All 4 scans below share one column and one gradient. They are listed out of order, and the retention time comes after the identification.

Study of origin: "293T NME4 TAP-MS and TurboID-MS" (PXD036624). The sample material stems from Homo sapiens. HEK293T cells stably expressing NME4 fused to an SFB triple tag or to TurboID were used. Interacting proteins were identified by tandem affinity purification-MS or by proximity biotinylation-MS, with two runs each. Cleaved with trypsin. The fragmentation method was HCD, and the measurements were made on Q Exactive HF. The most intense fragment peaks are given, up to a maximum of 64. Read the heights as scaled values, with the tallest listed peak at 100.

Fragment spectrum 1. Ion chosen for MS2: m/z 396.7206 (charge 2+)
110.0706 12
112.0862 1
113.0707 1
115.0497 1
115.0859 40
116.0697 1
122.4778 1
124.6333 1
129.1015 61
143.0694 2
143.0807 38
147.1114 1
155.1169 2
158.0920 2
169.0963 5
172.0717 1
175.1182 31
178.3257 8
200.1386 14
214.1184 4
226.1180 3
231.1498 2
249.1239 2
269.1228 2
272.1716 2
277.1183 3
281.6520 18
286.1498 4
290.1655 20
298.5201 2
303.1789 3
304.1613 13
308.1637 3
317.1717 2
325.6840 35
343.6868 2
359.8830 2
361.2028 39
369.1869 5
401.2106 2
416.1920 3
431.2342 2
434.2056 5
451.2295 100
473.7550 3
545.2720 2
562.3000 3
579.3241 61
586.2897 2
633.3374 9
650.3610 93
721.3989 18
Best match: AAAKFER
Confidence: 0.99
Fragment matches: {"112.09": "immonium R-NH3", "115.09": "a2", "143.08": "b2", "158.09": "y1-NH3", "175.12": "y1", "200.14": "int. AK", "214.12": "b3", "249.12": "int. FE-CO", "277.12": "int. FE", "281.65": "y4-NH3^2", "286.15": "y2-H2O", "290.17": "y4^2", "304.16": "y2", "317.17": "y5-NH3^2", "325.68": "y5^2", "361.20": "y6^2", "434.21": "y3-NH3", "451.23": "y3", "562.30": "y4-NH3", "579.32": "y4", "633.34": "y5-NH3", "650.36": "y5", "721.40": "y6"}
RT (min): 19.6

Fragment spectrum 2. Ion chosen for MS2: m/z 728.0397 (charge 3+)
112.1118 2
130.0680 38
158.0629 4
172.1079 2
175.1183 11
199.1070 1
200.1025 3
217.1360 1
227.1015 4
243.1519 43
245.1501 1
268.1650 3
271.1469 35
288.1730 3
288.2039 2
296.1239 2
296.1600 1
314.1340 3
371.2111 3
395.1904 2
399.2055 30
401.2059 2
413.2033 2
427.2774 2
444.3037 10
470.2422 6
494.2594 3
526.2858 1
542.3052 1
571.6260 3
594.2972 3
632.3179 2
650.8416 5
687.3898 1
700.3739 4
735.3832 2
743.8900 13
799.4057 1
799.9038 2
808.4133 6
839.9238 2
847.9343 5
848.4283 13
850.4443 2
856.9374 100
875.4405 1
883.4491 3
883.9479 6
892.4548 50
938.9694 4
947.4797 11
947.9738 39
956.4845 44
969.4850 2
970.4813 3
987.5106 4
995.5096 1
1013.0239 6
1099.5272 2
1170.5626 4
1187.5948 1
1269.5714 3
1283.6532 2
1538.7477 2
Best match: [Delta:H(2)C(2)]-MLQAPESVLAEHYQDLRR
Confidence: 0.90
Fragment matches: {"130.07": "a1", "158.06": "b1", "172.11": "int. QA-CO", "175.12": "y1", "199.11": "int. PE-CO", "200.10": "int. QA", "227.10": "int. PE", "243.15": "a2", "271.15": "b2", "296.12": "int. PES-H2O", "314.13": "int. PES", "371.21": "a3", "399.21": "b3", "413.20": "int. PESV", "427.28": "y3-NH3", "444.30": "y3", "470.24": "b4", "494.26": "y7^2", "526.29": "int. PESVL", "542.31": "y4-NH3", "594.30": "y9^2", "650.84": "y10^2", "687.39": "y5", "700.37": "y11^2", "735.38": "y12-NH3^2", "743.89": "y12^2", "799.41": "y13-H2O^2", "799.90": "y13-NH3^2", "808.41": "y13^2", "847.93": "y14-H2O^2", "848.43": "y14-NH3^2", "850.44": "y6", "856.94": "y14^2", "883.45": "y15-H2O^2", "883.95": "y15-NH3^2", "892.45": "y15^2", "947.48": "y16-H2O^2", "947.97": "y16-NH3^2", "956.48": "y16^2", "970.48": "y7-NH3", "987.51": "y7", "1013.02": "y17^2", "1099.53": "y8-NH3", "1170.56": "y9-NH3", "1187.59": "y9", "1283.65": "y10-NH3"}
RT (min): 60.1

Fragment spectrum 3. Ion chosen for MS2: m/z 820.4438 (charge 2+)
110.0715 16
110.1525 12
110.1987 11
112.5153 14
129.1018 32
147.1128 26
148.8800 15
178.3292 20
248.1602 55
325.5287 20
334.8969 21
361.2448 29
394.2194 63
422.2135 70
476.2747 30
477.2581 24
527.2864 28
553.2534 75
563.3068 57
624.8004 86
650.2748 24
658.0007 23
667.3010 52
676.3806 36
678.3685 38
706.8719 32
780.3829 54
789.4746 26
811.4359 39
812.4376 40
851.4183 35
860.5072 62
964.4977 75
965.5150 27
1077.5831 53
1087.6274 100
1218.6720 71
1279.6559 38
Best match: GGLGHMNIALLSDLTK
Confidence: 0.99
Fragment matches: {"110.07": "immonium H", "129.10": "y1-H2O", "147.11": "y1", "248.16": "y2", "361.24": "y3", "394.22": "a5", "422.21": "b5", "476.27": "y4", "553.25": "b6", "563.31": "y5", "650.27": "b7-NH3", "667.30": "b7", "676.38": "y6", "678.37": "y12^2", "706.87": "y13^2", "780.38": "b8", "789.47": "y7", "811.44": "precursor-H2O^2", "851.42": "b9", "860.51": "y8", "964.50": "b10", "1077.58": "b11", "1087.63": "y10", "1218.67": "y11", "1279.66": "b13"}
RT (min): 62.6

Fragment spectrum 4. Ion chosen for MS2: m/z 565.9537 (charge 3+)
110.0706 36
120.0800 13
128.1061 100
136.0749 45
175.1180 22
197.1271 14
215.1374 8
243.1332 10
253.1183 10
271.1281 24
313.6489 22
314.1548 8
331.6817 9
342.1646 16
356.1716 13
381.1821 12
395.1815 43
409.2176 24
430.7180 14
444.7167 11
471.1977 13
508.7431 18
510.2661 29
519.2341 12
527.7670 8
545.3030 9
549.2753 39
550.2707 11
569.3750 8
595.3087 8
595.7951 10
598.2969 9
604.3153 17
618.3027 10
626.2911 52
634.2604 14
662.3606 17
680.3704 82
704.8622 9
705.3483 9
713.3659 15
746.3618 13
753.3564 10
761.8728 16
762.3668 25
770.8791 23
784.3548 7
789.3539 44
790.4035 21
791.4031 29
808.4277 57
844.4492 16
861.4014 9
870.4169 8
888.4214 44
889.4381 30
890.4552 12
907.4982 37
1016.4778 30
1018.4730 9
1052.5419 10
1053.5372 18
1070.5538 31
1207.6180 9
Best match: [Acetyl]-IDAFHYVQLGTAYR
Confidence: 0.85
Alternatives: something unlisted 0.15
Fragment matches: {"110.07": "immonium H", "120.08": "immonium F", "128.11": "a1", "136.07": "immonium Y", "175.12": "y1", "243.13": "a2", "253.12": "b2-H2O", "271.13": "b2", "313.65": "b5^2", "331.68": "y6-H2O^2", "342.16": "b3", "356.17": "int. AFH", "395.18": "b6^2", "409.22": "y3", "444.72": "b7^2", "471.20": "int. DAFH", "508.74": "b8^2", "510.27": "y4", "519.23": "int. AFHY", "549.28": "y5-H2O", "595.31": "y10-H2O^2", "595.80": "y10-NH3^2", "598.30": "a5", "604.32": "y10^2", "626.29": "b5", "662.36": "y6-H2O", "680.37": "y6", "713.37": "y12^2", "761.87": "y13-H2O^2", "762.37": "y13-NH3^2", "770.88": "y13^2", "789.35": "b6", "791.40": "y7-NH3", "808.43": "y7", "870.42": "b7-H2O", "888.42": "b7", "907.50": "y8", "1016.48": "b8", "1052.54": "y9-H2O", "1053.54": "y9-NH3", "1070.55": "y9", "1207.62": "y10"}
RT (min): 61.2